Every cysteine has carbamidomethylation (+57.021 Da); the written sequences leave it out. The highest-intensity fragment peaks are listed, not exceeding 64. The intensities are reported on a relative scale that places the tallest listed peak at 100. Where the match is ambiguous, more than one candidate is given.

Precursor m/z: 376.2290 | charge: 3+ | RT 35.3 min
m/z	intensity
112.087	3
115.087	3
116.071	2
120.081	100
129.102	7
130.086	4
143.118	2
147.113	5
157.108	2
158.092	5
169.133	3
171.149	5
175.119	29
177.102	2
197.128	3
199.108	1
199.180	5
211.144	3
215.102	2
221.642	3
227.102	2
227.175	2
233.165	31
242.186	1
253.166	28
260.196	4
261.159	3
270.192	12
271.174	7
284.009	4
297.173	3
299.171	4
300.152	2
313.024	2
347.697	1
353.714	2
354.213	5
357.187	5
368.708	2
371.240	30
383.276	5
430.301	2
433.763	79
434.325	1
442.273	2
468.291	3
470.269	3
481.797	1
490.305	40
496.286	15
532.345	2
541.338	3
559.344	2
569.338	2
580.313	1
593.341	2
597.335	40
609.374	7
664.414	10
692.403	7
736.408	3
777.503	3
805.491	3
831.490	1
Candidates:
#1 FLLRPEPVR, 99%
Calculated monoisotopic mass: 1125.6659 Da | Precursor mass error: -0.6 ppm | Share of listed intensity explained: 73% | Backbone bonds with an ion: 5 of 8 | Measured neutral mass: 1125.665 Da | Order taken from the database: L3-R4, P5-E6, P7-V8
Matched peaks:
112.087: imm R-NH3
120.081: imm F
157.108: y1-H2O+
158.092: y1-NH3+
169.133: int PV-CO
175.119: y1+
197.128: int PV
199.108: int PE-CO
199.180: int LL-CO
227.102: int PE
227.175: int LL
233.165: a2+
261.159: b2+
270.192: int LR
299.171: y5++
354.213: y3-NH3+
368.708: y6-NH3++
371.240: y3+
383.276: int LLR
433.763: y7++
481.797: y8-NH3++
490.305: y8++
496.286: int LRPE
580.313: y5-NH3+
597.335: y5+
736.408: y6-NH3+

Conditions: The sample originates from Homo sapiens. Fragmentation = HCD.